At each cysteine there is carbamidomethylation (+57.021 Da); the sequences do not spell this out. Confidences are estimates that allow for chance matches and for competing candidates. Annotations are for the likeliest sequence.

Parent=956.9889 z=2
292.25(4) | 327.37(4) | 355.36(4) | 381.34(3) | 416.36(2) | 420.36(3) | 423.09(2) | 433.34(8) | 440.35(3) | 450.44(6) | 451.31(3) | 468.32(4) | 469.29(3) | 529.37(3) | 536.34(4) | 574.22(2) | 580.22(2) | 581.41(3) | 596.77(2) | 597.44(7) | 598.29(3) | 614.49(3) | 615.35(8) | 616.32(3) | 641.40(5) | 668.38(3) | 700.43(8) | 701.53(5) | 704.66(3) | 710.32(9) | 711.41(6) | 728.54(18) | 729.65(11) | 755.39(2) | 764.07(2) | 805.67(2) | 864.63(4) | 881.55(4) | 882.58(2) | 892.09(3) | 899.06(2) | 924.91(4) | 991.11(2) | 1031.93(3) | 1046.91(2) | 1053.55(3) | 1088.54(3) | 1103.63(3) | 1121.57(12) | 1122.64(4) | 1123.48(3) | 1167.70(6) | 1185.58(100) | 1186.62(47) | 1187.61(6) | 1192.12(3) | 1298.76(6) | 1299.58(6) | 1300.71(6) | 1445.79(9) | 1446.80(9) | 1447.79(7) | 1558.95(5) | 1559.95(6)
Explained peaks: 420.36 is y4 | 668.38 is y6 +TM(+15.99) | 755.39 is y7 +S | 1088.54 is y10 +GYI | 1185.58 is y11 +P | 1298.76 is y12 +I | 1445.79 is y13 +F | 1558.95 is y14 +I | 355.36 is b4 | 468.32 is b5 +I | 615.35 is b6 +F | 728.54 is b7 +I | 882.58 is b9 +PG | 1167.70 is y11-H2O | 450.44 is b5-H2O | 597.44 is b6-H2O | 710.32 is b7-H2O | 864.63 is b9-H2O | 327.37 is a4 | 440.35 is a5 | 700.43 is a7 | 598.29 is b6-H2O iso1 | 616.32 is b6 iso1 | 1186.62 is y11 iso1 | 1299.58 is y12 iso1 | 1446.80 is y13 iso1 | 1559.95 is y14 iso1
Proposed peptides:
- SPGIIFIPGYISTM(+15.99)N(+0.98)GTK	fairly high, 95%
Modified residues: oxidation on M14 and deamidation on N15 | Formula: C87H137N19O27S | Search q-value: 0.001 | Measured neutral mass: 1911.963 Da

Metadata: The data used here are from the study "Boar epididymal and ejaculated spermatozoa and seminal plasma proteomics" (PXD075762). Sample source (organism): Sus scrofa domesticus. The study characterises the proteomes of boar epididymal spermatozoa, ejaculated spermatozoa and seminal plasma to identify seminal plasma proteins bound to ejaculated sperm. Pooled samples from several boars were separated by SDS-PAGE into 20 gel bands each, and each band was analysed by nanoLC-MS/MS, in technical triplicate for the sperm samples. Protein digestion was performed with trypsin. Instrument used: LTQ Orbitrap Velos. Fragmentation used: CID. Fragment masses are of low resolution, good to about 0.5 m/z.